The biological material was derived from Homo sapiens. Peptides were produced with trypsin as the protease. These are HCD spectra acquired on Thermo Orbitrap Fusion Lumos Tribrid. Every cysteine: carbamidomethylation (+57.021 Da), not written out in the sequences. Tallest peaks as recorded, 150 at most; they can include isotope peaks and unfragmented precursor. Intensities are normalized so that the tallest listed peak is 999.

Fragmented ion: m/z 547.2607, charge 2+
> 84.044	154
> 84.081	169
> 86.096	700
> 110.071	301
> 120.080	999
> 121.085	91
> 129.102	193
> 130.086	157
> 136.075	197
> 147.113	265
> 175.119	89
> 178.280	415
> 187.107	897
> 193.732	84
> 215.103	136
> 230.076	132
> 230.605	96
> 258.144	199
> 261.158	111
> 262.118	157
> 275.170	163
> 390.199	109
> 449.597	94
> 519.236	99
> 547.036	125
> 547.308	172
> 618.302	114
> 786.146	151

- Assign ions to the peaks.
  84.04: E-H2O immonium
84.08: K-NH3 immonium
120.08: F immonium
121.09: F immonium isotope
129.10: y1-H2O
130.09: y1-NH3
147.11: y1
187.11: a2
215.10: b2
258.14: y2-NH3
262.12: int FN
275.17: y2
390.20: y3
519.24: y4
618.30: y5

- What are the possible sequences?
  DVFNVEDQK (near certain)

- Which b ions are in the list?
  b2.